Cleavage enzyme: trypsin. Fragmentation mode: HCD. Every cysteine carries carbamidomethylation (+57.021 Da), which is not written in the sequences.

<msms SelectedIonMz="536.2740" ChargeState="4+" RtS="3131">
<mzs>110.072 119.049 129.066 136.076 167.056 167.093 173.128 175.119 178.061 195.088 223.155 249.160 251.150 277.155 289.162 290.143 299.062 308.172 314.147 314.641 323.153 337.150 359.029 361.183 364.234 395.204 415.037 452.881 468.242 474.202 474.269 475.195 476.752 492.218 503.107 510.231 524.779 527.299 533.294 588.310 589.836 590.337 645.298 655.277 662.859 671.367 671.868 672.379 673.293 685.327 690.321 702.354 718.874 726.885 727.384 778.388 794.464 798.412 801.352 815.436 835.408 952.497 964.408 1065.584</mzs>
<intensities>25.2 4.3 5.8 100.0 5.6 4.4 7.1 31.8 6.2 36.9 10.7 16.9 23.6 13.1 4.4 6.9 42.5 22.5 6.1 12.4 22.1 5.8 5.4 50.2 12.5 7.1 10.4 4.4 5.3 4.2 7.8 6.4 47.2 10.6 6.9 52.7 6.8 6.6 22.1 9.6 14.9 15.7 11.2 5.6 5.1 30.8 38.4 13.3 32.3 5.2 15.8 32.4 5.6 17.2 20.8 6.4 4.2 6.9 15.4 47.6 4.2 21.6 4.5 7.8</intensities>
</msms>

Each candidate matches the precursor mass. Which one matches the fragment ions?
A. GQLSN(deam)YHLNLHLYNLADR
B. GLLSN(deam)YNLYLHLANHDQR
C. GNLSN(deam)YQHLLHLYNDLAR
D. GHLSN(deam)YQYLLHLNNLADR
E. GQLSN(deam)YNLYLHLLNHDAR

Select D (GHLSN(deam)YQYLLHLNNLADR).

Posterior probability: 0.99
Marked peaks:
110.072  imm(H)
136.076  imm(Y)
167.093  a2
175.119  y1
195.088  b2
223.155  internal-HL-CO
249.160  internal-YL-CO
251.150  internal-HL
277.155  internal-YL
290.143  y2
308.172  b3
337.150  b6^2+
361.183  y3
364.234  internal-LLH
395.204  b4
468.242  y8-NH3^2+
474.202  b8-NH3^2+
474.269  y4
476.752  y8^2+
492.218  b5-H2O
510.231  b5
524.779  y9-NH3^2+
527.299  internal-YLLH
533.294  y9^2+
588.310  y5
589.836  y10^2+
590.337  y10^2+ M+1
645.298  a6
655.277  b6-H2O
662.859  y11-NH3^2+
671.367  y11^2+
671.868  y11^2+ M+1
673.293  b6
685.327  y6-NH3
702.354  y6
726.885  y12-NH3^2+
727.384  y12-NH3^2+ M+1
798.412  y7-NH3
801.352  b7
815.436  y7
952.497  y8
964.408  b8
1065.584  y9